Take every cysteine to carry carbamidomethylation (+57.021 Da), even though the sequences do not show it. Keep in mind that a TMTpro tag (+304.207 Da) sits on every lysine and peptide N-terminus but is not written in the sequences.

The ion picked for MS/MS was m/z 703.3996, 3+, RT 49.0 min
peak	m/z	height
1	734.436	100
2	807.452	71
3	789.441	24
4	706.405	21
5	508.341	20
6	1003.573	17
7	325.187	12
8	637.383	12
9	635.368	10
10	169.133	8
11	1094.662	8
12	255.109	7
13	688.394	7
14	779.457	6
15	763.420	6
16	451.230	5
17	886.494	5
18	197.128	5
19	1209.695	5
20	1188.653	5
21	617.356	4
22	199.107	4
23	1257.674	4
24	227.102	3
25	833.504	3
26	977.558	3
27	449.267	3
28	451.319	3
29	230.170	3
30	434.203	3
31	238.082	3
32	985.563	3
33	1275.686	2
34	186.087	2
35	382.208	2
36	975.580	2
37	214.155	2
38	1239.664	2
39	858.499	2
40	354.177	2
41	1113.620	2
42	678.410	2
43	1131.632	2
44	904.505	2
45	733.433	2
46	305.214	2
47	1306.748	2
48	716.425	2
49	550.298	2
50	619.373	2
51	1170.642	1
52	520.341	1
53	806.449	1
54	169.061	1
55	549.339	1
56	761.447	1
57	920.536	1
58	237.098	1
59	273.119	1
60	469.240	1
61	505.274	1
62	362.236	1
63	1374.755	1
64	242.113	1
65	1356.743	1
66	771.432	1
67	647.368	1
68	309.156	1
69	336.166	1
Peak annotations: 451.319 [y1 +K], 508.341 [y2 +G], 637.383 [y3 +E], 734.436 [y4 +P], 833.504 [y5 +V], 920.536 [y6 +S], 977.558 [y7 +G], 362.236 [b1 +G], 449.267 [b2 +S], 635.368 [b4 +VS], 706.405 [b5 +A], 807.452 [b6 +T], 904.505 [b7 +P], 1003.573 [b8 +V], 1131.632 [b9 +Q], 1188.653 [b10 +G], 1275.686 [b11 +S], 1374.755 [b12 +V], 619.373 [y3-H2O], 716.425 [y4-H2O], 617.356 [b4-H2O], 688.394 [b5-H2O], 789.441 [b6-H2O], 886.494 [b7-H2O], 985.563 [b8-H2O], 1113.620 [b9-H2O], 1170.642 [b10-H2O], 1257.674 [b11-H2O], 1356.743 [b12-H2O], 520.341 [a3], 678.410 [a5], 779.457 [a6], 975.580 [a8], 169.133 [int. PV-CO], 186.087 [int. QG], 197.128 [int. PV], 199.107 [int. TP], 227.102 [int. PE], 255.109 [int. QGS-H2O], 273.119 [int. QGS], 325.187 [int. PVQ], 382.208 [int. PVQG], 469.240 [int. PVQGS], 305.214 [tag ion]
Best hit: GSVSATPVQGSVPEGK
Confidence: confident, 99%
Lower-ranked matches: nothing close
Modified residues: only the fixed ones; Monoisotopic mass: 2107.1770 Da; Precursor error: -0.0 ppm; Intensity explained: 87%; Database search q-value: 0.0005; Source protein: ArfGAP with FG repeats 2 (Agfg2, A0A8I6GAX8); Location: 160-175; Organism: Rattus norvegicus; Neutral mass: 2107.177 Da; Order not shown by the fragments: V3-S4

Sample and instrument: The material is from Rattus norvegicus. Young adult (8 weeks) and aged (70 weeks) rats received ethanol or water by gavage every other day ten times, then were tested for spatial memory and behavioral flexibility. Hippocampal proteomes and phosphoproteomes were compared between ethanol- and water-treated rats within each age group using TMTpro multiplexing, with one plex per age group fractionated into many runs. Proteins were digested with trypsin. These spectra were measured on Q Exactive HF.